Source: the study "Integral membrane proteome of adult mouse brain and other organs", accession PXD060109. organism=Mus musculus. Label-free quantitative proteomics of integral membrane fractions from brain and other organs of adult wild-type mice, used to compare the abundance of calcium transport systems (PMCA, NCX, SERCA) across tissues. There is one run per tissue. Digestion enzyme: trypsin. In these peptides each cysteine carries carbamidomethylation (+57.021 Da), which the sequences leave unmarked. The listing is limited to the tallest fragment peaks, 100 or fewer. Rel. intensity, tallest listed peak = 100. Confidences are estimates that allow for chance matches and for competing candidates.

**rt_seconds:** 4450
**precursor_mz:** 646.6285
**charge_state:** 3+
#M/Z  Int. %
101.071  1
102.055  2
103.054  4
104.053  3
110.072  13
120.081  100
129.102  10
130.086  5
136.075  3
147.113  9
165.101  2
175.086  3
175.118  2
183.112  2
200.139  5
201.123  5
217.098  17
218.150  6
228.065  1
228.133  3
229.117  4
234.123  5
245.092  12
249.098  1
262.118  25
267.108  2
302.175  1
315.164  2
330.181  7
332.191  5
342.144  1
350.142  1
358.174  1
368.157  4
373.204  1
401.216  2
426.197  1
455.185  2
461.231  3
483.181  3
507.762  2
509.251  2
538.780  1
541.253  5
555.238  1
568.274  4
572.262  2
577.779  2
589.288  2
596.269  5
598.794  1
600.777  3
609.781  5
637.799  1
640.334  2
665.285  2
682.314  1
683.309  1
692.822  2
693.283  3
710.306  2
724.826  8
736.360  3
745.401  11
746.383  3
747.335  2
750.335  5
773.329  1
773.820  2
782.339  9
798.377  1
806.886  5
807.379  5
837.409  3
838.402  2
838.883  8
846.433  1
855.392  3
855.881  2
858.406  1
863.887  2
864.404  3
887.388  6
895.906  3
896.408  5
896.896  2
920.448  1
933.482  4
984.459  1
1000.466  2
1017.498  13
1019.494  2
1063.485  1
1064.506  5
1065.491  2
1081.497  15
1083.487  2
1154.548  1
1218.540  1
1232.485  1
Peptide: FNLDTEHPM(ox)TFQENAK [90%]; or FNLDTEHP(ox)MTFQENAK [10%]
PTMs: oxidation on M9 | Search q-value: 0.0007
Ions assigned for the leading candidate:
- F immonium, 120.081
- b2, 262.118
- y9, 1081.497
- y9-CH4SO, 1017.498
- H immonium, 110.072
- b2-NH3, 245.092
- y1-H2O, 129.102
- y13++, 782.339
- y1, 147.113
- y14++, 838.883
- y12++, 724.826
- b15-H2O++, 887.388
- y2, 218.150
- y3, 332.191
- y2-H2O, 200.139
- y10++, 609.781
- y2-NH3, 201.123
- y13-CH4SO++, 750.335
- y1-NH3, 130.086
- y9++, 541.253
- y15++ iso1, 896.408
- a2, 234.123
- y14-CH4SO++, 806.886
- internal TEH, 368.157
- internal LD, 229.117
- y6, 736.360
- y7, 837.409
- y15++, 895.906
- y10-H2O++, 600.777
- M immonium, 104.053
- internal DTEH, 483.181
- y4, 461.231
- internal NL, 228.133
- y10-CH4SO++, 577.779
- y5, 589.288
- internal EH, 267.108
- y13-NH3++, 773.820
- y9-CH4SO++, 509.251
- E immonium, 102.055
- y12-CH4SO++, 692.822
- y3-NH3, 315.164
- y5-NH3, 572.262
- y8-CH4SO, 920.448
- y10, 1218.540
- internal TEH-H2O, 350.142
- b3-NH3, 358.174
- y13-H2O++, 773.329
- Q immonium, 101.071
- internal EH-H2O, 249.098
- y9-H2O, 1063.485